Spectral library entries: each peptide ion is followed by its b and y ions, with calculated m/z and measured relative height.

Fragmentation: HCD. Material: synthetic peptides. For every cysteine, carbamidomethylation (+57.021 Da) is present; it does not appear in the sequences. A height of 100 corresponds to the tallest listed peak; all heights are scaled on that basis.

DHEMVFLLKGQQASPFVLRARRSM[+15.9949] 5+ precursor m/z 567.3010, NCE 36
[166.0532,10] = y1
[253.0931,100] = b2
[380.1602,3] = b6^2
[382.1357,59] = b3
[409.1864,3] = y3
[416.9046,34] = y10^3
[436.7022,3] = b7^2
[445.9153,10] = y11^3
[453.2585,3] = y7^2
[469.5944,4] = y12^3
[502.7927,7] = y8^2
[512.2806,7] = y13^3
[513.1762,44] = b4
[528.9328,2] = b14^3
[557.2917,2] = b9^2
[561.2838,1] = b15^3
[565.2875,1] = y4
[573.9739,36] = y15^3
[576.3270,13] = y9^2
[612.2446,59] = b5
[616.6722,37] = y16^3
[624.8533,82] = y10^2
[649.8317,11] = b11^2
[654.3669,21] = y17^3
[668.3693,26] = y11^2
[692.0616,13] = y18^3
[703.8879,18] = y12^2
[713.8610,4] = b12^2
[741.0844,15] = y19^3
[759.3130,31] = b6
[767.9172,11] = y13^2
[774.1072,5] = y20^3
[831.9465,2] = y14^2
[860.4572,14] = y15^2
[872.3971,15] = b7
[924.5047,4] = y16^2
[981.0467,1] = y17^2
[985.4811,8] = b8

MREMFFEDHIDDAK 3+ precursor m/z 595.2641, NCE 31
[147.1128,29] = y1
[218.1499,90] = y2
[288.1489,3] = b2
[333.1768,7] = y3
[349.6770,8] = y6^2
[407.1905,8] = y7^2
[417.1915,2] = b3
[448.2038,11] = y4
[543.7228,1] = b8^2
[545.2460,2] = y9^2
[548.2319,10] = b4
[561.2878,16] = y5
[612.2523,37] = b9^2
[668.7943,9] = b10^2
[695.3004,22] = b5
[698.3468,8] = y6
[726.3077,25] = b11^2
[783.8212,100] = b12^2
[813.3737,9] = y7
[819.3398,12] = b13^2
[842.3688,12] = b6
[942.4163,5] = y8
[971.4114,11] = b7
[1086.4384,33] = b8
[1089.4847,4] = y9
[1223.4972,4] = b9

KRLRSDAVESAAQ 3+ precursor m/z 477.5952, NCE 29
[147.0764,38] = y1
[218.1135,11] = y2
[378.7274,4] = b6^2
[528.3015,6] = b9^2
[571.8174,11] = b10^2
[607.3360,71] = b11^2
[642.8546,100] = b12^2

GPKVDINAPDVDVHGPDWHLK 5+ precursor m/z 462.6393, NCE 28
[147.1128,13] = y1
[155.0815,5] = b2
[199.1315,1] = y3^2
[249.1396,4] = b5^2
[260.1969,14] = y2
[283.1765,10] = b3
[292.1712,15] = y4^2
[305.6816,1] = b6^2
[330.5032,4] = y8^3
[362.7030,23] = b7^2
[363.5261,12] = y9^3
[382.2449,10] = b4
[397.2558,9] = y3
[398.2110,13] = y6^2
[426.7218,12] = y7^2
[473.2335,1] = y12^3
[495.2512,33] = y8^2
[497.2718,68] = b5
[505.5844,100] = y13^3
[529.2634,2] = y14^3
[544.7855,26] = y9^2
[583.3351,20] = y4
[602.2989,30] = y10^2
[610.3559,50] = b6
[651.8331,22] = y11^2
[698.3621,4] = y5
[709.3466,42] = y12^2
[724.3988,40] = b7
[757.8730,17] = y13^2
[795.4359,26] = b8
[852.4363,45] = y7
[989.4952,8] = y8

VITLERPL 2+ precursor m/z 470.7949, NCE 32
[213.1598,15] = b2
[229.1547,12] = y2
[314.2074,2] = b3
[385.2558,23] = y3
[514.2984,17] = y4
[627.3824,17] = y5
[728.4301,100] = y6
[841.5142,7] = y7

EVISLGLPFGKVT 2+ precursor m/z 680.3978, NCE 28
[120.0655,10] = y1
[219.1339,18] = y2
[229.1183,67] = b2
[324.6894,1] = y6^2
[342.2024,19] = b3
[347.2289,5] = y3
[404.2504,14] = y4
[429.2344,16] = b4
[542.3184,4] = b5
[551.3188,3] = y5
[566.3422,5] = y11^2
[571.3344,5] = b11^2
[599.3399,19] = b6
[620.8687,2] = b12^2
[648.3715,100] = y6
[712.4240,11] = b7
[761.4556,10] = y7
[818.4771,41] = y8
[931.5612,12] = y9
[956.5452,1] = b9
[1018.5931,30] = y10
[1131.6772,14] = y11
[1141.6616,4] = b11
[1240.7300,3] = b12

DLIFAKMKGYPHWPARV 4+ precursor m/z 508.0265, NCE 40
[118.0863,12] = y1
[221.6423,2] = y4^2
[229.1183,47] = b2
[274.1874,3] = y2
[342.2024,5] = b3
[345.2245,4] = y3
[383.2114,9] = y6^2
[422.2301,4] = b11^3
[431.7378,15] = y7^2
[442.2773,100] = y4
[490.5993,3] = y12^3
[513.2694,2] = y8^2
[514.2784,7] = y13^3
[541.7802,4] = y9^2
[563.3011,13] = y14^3
[584.3152,2] = b10^2
[600.9958,4] = y15^3
[605.8276,14] = y10^2
[628.3566,48] = y5
[671.3479,15] = y11^2
[735.3954,11] = y12^2
[765.4155,13] = y6
[770.9139,5] = y13^2
[844.4481,3] = y14^2
[862.4683,28] = y7
[1025.5316,2] = y8
[1082.5530,12] = y9
[1210.6479,4] = y10

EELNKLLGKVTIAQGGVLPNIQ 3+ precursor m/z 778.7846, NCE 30
[147.0764,100] = y1
[259.0925,8] = b2
[260.1605,40] = y2
[372.1765,3] = b3
[374.2034,2] = y3
[471.2562,60] = y4
[486.2195,5] = b4
[584.3402,7] = y5
[614.3144,5] = b5
[669.9032,2] = b12^2
[705.4218,2] = b13^2
[727.3985,14] = b6
[769.4510,6] = b14^2
[797.9618,3] = b15^2
[826.4725,16] = b16^2
[840.4825,21] = b7
[876.0067,34] = b17^2
[897.5040,4] = b8
[925.5101,2] = y9
[932.5488,28] = b18^2
[1025.5990,8] = b9
[1038.0966,16] = b20^2
[1094.6387,5] = b21^2
[1124.6674,5] = b10
[1225.7151,3] = b11
[1338.7991,6] = b12
[1409.8362,3] = b13
[1751.0061,2] = b17

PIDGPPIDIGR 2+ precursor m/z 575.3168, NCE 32
[175.1190,6] = y1
[211.1441,14] = b2
[232.1404,3] = y2
[326.1711,19] = b3
[345.2245,28] = y3
[383.1925,7] = b4
[384.2242,10] = y7^2
[460.2514,4] = y4
[480.2453,4] = b5
[670.3882,19] = y6
[767.4410,29] = y7
[805.4091,3] = b8
[824.4625,71] = y8
[939.4894,100] = y9
[1052.5735,17] = y10

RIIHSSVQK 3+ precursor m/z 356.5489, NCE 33
[147.1128,60] = y1
[260.6714,61] = b4^2
[270.1924,32] = b2
[275.1714,11] = y2
[304.1874,36] = b5^2
[343.1850,3] = y6^2
[347.7034,25] = b6^2
[374.2398,22] = y3
[383.2765,100] = b3
[461.2718,10] = y4
[520.3354,37] = b4
[548.3038,13] = y5
[607.3674,3] = b5
[694.3995,14] = b6
[793.4679,3] = b7

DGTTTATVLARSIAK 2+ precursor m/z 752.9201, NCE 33
[147.1128,27] = y1
[173.0557,9] = b2
[218.1499,39] = y2
[274.1034,34] = b3
[331.2340,3] = y3
[375.1510,4] = b4
[418.2660,7] = y4
[476.1987,5] = b5
[479.8058,7] = y9^2
[515.3244,8] = y10^2
[544.2908,1] = b11^2
[547.2358,5] = b6
[565.8482,19] = y11^2
[574.3671,16] = y5
[616.3721,21] = y12^2
[645.4042,41] = y6
[648.2835,4] = b7
[666.8959,9] = y13^2
[695.4066,18] = y14^2
[747.3519,1] = b8
[758.4883,69] = y7
[857.5567,52] = y8
[958.6044,100] = y9
[1029.6415,81] = y10
[1087.5742,4] = b11
[1130.6892,55] = y11
[1174.6062,8] = b12
[1231.7368,20] = y12
[1287.6903,10] = b13
[1358.7274,9] = b14

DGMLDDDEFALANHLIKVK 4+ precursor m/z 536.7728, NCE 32
[147.1128,20] = y1
[173.0557,4] = b2
[246.1812,15] = y2
[304.0962,24] = b3
[345.8940,1] = y9^3
[369.2552,6] = y6^2
[374.2762,13] = y3
[417.1802,10] = b4
[418.5958,4] = y11^3
[426.2767,10] = y7^2
[461.7953,45] = y8^2
[487.3603,9] = y4
[518.3373,74] = y9^2
[532.2072,12] = b5
[553.8558,100] = y10^2
[600.4443,9] = y5
[627.3901,55] = y11^2
[647.2341,11] = b6
[691.9114,10] = y12^2
[737.5032,8] = y6
[749.4248,6] = y13^2
[762.2610,17] = b7
[806.9383,4] = y14^2
[851.5461,9] = y7
[864.4518,6] = y15^2
[891.3036,16] = b8
[922.5833,11] = y8
[1035.6674,3] = y9
[1038.3721,3] = b9

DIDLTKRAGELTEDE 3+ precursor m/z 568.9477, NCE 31
[148.0604,100] = y1
[229.1183,32] = b2
[263.0874,63] = y2
[344.1452,47] = b3
[392.1300,2] = y3
[457.2293,7] = b4
[493.1776,1] = y4
[550.2908,15] = b10^2
[558.2770,6] = b5
[606.8328,13] = b11^2
[624.8069,1] = y11^2
[657.3566,16] = b12^2
[681.3490,1] = y12^2
[721.8779,43] = b13^2
[738.8625,21] = y13^2
[779.3914,98] = b14^2
[842.4730,3] = b7
[913.5101,1] = b8
[970.5316,2] = b9
[1099.5742,5] = b10
[1212.6583,2] = b11

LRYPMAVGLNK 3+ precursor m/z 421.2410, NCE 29
[147.1128,30] = y1
[216.1343,2] = y4^2
[217.1315,5] = b3^2
[261.1557,32] = y2
[265.6579,13] = b4^2
[270.1924,11] = b2
[331.1782,1] = b5^2
[366.6967,9] = b6^2
[374.2398,11] = y3
[415.2336,4] = y8^2
[416.2309,4] = b7^2
[431.2613,100] = y4
[433.2558,80] = b3
[530.3297,44] = y5
[601.3668,48] = y6
[661.3490,45] = b5
[732.3862,71] = b6
[888.4760,2] = b8